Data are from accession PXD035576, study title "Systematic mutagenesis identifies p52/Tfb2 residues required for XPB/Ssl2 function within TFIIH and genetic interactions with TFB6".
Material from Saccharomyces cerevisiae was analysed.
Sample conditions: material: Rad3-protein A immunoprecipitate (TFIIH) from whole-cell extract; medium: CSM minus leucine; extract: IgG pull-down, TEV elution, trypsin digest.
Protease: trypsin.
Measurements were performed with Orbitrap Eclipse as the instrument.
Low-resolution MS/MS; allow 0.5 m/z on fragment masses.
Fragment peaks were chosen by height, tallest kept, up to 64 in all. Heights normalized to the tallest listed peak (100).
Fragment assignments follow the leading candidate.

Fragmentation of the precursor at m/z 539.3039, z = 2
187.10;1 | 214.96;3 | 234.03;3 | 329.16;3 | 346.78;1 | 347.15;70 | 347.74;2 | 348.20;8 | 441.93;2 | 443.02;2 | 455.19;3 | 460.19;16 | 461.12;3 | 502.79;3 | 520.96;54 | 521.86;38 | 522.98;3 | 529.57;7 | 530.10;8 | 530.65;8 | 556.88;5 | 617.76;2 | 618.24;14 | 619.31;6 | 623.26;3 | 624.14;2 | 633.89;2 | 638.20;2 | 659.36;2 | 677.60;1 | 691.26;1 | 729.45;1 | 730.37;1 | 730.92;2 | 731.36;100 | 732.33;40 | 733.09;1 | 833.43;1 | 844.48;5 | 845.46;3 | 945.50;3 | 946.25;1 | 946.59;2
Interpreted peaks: 234.03 = y2 +TN | 347.15 = y3 +L | 460.19 = y4 +L | 623.26 = y5 +Y | 455.19 = b4 | 618.24 = b5 +Y | 731.36 = b6 +L | 844.48 = b7 +L | 945.50 = b8 +T | 329.16 = y3-H2O | 461.12 = y4 M+1 | 619.31 = b5 M+1 | 732.33 = b6 M+1 | 845.46 = b7 M+1
ID: MLPLYLLTN
ID confidence: 0.99
Could also be: none
Explained intensity: 62%
Backbone bonds with an ion: 5 of 8
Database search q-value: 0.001
Organism: Saccharomyces cerevisiae
Specificity: one end was not made by the enzyme